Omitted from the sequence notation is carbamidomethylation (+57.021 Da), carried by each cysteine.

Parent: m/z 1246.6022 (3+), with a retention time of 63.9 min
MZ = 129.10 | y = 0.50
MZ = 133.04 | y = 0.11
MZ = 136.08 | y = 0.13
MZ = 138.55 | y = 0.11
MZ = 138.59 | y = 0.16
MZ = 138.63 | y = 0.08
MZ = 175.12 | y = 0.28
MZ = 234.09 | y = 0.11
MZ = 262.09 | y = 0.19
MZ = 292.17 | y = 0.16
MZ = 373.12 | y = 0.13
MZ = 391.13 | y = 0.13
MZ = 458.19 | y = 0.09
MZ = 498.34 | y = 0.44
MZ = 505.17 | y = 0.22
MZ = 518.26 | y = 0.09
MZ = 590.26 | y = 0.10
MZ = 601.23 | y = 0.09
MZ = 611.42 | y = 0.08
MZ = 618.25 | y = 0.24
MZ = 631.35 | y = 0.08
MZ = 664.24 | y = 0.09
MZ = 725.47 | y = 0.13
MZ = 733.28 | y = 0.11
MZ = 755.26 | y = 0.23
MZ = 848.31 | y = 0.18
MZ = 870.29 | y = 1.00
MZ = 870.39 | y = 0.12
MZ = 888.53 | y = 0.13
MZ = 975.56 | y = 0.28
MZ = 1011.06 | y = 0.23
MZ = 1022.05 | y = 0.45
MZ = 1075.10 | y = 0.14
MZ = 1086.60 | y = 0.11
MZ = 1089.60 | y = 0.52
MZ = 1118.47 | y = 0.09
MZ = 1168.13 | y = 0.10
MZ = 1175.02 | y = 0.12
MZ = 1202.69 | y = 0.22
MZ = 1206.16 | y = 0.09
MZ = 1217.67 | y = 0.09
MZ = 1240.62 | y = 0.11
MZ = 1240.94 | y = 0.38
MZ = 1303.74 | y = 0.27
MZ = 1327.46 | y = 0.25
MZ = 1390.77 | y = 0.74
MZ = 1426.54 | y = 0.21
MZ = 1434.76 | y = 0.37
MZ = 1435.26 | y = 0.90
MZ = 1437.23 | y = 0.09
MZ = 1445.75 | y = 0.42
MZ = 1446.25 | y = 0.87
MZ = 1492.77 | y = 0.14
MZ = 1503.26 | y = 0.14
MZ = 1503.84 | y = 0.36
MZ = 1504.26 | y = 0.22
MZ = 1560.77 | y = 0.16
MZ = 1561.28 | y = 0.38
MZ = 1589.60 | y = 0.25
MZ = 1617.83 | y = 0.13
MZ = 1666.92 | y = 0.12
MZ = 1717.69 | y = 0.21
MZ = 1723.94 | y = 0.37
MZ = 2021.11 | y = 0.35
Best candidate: CTENLDDPSSADVYKPSLGYISTLNSYNLPILR and a sodium ion in place of a proton (+21.982 Da), position not fixed by the fragments
Estimated confidence: 90%
Other possibilities: none in contention
Measured neutral mass: 3736.785 Da
Explained peaks:
* 133.04 = a1
* 136.08 = immonium Y
* 175.12 = y1
* 234.09 = a2
* 262.09 = b2
* 292.17 = internal-YK
* 373.12 = b3-H2O
* 391.13 = b3
* 458.19 = internal-NLDD
* 498.34 = y4
* 505.17 = b4
* 518.26 = internal-PSLGY
* 590.26 = a5
* 601.23 = b5-NH3
* 611.42 = y5
* 618.25 = b5
* 631.35 = internal-PSLGYI
* 725.47 = y6
* 733.28 = b6
* 848.31 = b7
* 888.53 = y7
* 975.56 = y8
* 1011.06 = y18^2
* 1075.10 = y19^2
* 1089.60 = y9
* 1202.69 = y10
* 1206.16 = y21^2
* 1240.94 = p-NH3^3
* 1303.74 = y11
* 1327.46 = b12
* 1390.77 = y12
* 1426.54 = b13
* 1437.23 = y26-NH3^2
* 1445.75 = y26^2
* 1446.25 = y26^2 M+1
* 1503.26 = y27^2
* 1503.84 = y13
* 1560.77 = y28^2
* 1561.28 = y28^2 M+1
* 1589.60 = b14
* 1666.92 = y14
* 1717.69 = b15
* 1723.94 = y15
* 2021.11 = y18

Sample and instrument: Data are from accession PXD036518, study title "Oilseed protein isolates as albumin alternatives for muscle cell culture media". Conditions of this sample: organism: Brassica napus; material: rapeseed protein isolate; extract: alkaline extraction, acid precipitation, soluble at pH 7.2, ultrafiltration 3 kDa. Protein digestion was performed with trypsin. Which instrument and fragmentation? Orbitrap Exploris 480 and HCD.